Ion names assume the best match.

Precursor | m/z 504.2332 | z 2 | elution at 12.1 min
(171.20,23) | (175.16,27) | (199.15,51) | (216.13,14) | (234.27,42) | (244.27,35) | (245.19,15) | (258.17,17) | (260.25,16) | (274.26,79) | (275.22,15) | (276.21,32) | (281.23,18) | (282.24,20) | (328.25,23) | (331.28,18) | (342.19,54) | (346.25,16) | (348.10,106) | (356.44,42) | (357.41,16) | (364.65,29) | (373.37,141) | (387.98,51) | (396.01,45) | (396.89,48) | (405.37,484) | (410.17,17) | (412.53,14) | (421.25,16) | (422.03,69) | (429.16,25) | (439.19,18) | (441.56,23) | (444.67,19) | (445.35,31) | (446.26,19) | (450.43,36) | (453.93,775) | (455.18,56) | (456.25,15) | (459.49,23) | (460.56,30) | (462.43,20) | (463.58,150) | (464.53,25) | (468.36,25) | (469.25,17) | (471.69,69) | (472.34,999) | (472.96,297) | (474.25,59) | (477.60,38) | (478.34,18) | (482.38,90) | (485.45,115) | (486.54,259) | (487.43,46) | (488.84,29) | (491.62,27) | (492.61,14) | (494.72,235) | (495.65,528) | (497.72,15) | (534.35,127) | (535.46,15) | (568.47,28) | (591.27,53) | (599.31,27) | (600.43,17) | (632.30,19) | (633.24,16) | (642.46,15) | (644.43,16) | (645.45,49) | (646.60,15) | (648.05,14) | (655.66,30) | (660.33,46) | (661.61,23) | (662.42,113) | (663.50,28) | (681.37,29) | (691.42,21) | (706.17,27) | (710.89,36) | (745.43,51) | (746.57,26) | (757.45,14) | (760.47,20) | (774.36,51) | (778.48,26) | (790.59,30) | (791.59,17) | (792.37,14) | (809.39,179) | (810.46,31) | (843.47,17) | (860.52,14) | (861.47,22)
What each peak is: 171.20 [a2]; 199.15 [b2]; 234.27 [y2]; 328.25 [b3-H2O]; 348.10 [y3]; 405.37 [y6++]; 453.93 [y7++]; 474.25 [b4]; 495.65 [p-H2O++]; 534.35 [y4]; 535.46 [y4 isotope]; 660.33 [b5]; 662.42 [y5]; 663.50 [y5 isotope]; 774.36 [b6]; 809.39 [y6]; 810.46 [y6 isotope]; 861.47 [b7]
Peptide call: TPM[+15.9949]QWNSK
Confidence: near certain
PTMs: oxidation on M3
Theoretical neutral mass: 1006.4542 Da
Precursor error: -2.3 ppm
Explained intensity: 39%
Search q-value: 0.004

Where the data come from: The biological source of the sample is Magallana gigas. Sample details: material: gill mitochondria. The enzyme used for digestion was trypsin. Fragmented using CID. Low-resolution MS/MS; allow 0.5 m/z on fragment masses.